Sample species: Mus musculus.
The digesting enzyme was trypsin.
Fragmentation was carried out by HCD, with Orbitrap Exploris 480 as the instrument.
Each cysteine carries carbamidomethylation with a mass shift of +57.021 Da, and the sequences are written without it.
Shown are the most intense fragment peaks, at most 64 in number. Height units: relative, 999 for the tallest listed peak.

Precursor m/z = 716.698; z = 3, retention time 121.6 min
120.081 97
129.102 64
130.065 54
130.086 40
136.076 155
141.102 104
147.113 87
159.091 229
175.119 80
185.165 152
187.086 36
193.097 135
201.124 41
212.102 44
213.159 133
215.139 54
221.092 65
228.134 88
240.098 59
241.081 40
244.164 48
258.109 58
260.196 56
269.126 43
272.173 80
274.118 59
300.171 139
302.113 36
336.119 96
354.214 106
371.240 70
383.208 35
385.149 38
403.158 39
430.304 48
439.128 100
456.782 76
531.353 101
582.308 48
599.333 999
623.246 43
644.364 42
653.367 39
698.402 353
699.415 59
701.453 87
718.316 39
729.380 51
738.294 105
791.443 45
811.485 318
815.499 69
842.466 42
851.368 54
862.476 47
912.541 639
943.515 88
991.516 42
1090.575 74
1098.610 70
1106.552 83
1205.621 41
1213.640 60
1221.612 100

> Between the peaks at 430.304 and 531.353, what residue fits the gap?
The gap is 101.049, which matches threonine (T), residue mass 101.048.

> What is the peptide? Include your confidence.
LWYCDLQQEPNGITGILK (confidence 99%)

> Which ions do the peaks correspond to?
y9 at 912.541, immonium W at 159.091, immonium Y at 136.076, b2 at 300.171, b5 at 738.294, y5 at 531.353, int(YCD) at 439.128, y7 at 701.453, y1 at 147.113, a2 at 272.173, y9++ at 456.782, y8 at 815.499, y1-H2O at 129.102, y2 at 260.196, b6 at 851.368, y4 at 430.304, int(PNG) at 269.126, y1-NH3 at 130.086
Probably co-isolated: IVMFTIDIGEAPK, charge 2, m/z 717.39; its peaks: b2 at 213.159, y2 at 244.164, y7 at 729.380, y8 at 842.466, y9 at 943.515, y10 at 1090.575, y11 at 1221.612